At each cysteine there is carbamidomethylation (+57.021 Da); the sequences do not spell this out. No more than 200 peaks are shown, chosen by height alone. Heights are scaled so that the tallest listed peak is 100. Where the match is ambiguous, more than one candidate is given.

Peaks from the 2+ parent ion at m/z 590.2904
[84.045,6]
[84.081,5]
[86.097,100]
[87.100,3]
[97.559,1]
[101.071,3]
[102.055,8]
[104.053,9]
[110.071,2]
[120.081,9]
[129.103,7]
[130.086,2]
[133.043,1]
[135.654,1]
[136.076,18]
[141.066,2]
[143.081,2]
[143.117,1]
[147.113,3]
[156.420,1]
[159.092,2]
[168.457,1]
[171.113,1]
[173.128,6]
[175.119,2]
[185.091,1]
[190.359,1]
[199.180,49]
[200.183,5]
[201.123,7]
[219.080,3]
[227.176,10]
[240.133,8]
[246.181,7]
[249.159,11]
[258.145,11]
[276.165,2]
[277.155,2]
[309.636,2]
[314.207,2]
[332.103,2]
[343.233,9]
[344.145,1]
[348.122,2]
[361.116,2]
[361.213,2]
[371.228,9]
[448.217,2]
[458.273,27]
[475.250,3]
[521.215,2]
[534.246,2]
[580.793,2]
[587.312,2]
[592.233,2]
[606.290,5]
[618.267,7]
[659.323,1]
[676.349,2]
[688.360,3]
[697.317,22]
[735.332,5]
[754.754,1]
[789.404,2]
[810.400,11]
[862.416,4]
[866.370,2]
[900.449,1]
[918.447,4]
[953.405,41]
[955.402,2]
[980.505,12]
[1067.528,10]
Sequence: IISMEMGGDVK
Confidence: near certain, 99%
Could also be: none
PTMs: none
Theoretical neutral mass: 1178.5675 Da
Precursor error: -1.1 ppm
Intensity explained: 56%
Backbone bonds with an ion: 7 of 10
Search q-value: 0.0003
Source protein: Arginine kinase 1 (NEMVEDRAFT_v1g79604, A7RER2)
Organism: Nematostella vectensis
Fragment ions: 86.097 = immonium L/I, 199.180 = a2, 953.405 = y9, 227.176 = b2, 104.053 = immonium M, 102.055 = immonium E, 201.123 = internal-IS, 246.181 = y2, 129.103 = y1-H2O, 84.045 = immonium E-H2O, 173.128 = internal-IS-CO, 84.081 = immonium K-NH3, 200.183 = a2 isotope, 606.290 = y6, 735.332 = y7, 475.250 = y5, 87.100 = immonium L/I isotope, 219.080 = internal-SM, 147.113 = y1, 348.122 = internal-SME, 361.116 = internal-MGGD, 130.086 = y1-NH3, 314.207 = b3, 866.370 = y8

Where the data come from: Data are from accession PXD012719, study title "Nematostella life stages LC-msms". This one is from Nematostella vectensis. Enzymatic digestion was performed using trypsin. Tandem mass spectra were obtained on Q Exactive. Fragments with a clear isotope pattern were recalculated as singly charged ions.